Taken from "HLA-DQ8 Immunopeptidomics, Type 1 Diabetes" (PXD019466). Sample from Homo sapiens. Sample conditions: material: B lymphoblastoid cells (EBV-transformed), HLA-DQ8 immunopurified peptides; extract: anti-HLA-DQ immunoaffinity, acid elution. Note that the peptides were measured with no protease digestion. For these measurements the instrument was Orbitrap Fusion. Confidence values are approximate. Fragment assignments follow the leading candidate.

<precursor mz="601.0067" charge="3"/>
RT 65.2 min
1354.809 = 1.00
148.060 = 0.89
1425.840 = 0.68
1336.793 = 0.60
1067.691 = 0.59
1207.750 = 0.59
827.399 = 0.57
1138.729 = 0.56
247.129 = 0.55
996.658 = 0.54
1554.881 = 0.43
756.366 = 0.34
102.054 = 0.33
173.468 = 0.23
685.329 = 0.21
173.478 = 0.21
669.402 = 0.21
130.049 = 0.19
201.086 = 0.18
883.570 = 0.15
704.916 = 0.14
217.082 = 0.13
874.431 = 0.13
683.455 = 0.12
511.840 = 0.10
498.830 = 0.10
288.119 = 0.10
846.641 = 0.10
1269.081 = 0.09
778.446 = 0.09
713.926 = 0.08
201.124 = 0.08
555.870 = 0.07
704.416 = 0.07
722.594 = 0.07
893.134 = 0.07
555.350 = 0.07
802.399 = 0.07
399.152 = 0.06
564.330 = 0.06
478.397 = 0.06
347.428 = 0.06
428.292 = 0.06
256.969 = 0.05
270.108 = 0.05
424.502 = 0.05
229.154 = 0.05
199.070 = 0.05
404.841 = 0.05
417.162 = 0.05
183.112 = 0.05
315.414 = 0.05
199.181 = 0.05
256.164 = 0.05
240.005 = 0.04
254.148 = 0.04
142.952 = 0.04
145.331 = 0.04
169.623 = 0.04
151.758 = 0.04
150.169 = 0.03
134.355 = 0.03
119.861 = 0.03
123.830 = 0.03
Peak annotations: 148.060: y1 +E, 247.129: y2 +V, 683.455: b6, 883.570: b8 +SL, 996.658: b9 +L, 498.830: b9^2, 1067.691: b10 +A, 1138.729: b11 +A, 1354.809: b13 +SE, 1425.840: b14 +A, 1554.881: b15 +E, 130.049: y1-18, 1207.750: b12-18, 1336.793: b13-18, 704.416: b14-18^2, 704.916: b14-17^2, 183.112: internal SL-18, 199.070: internal SE-18, 201.086: internal EA, 201.124: internal SL, 217.082: internal SE, 256.164: internal LAA, 270.108: internal ASE-18, 288.119: internal ASE, 417.162: internal SEAE, 102.054: immonium E
Sequences that fit: {"SVRKIVSLLAASEAEVE": 0.99}
Modifications: none; Chemical formula: C78H137N21O27; Explained intensity: 69%; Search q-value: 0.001; Species: Homo sapiens; Residues whose order the peaks leave open: S1-V6, S7-L8, S12-E13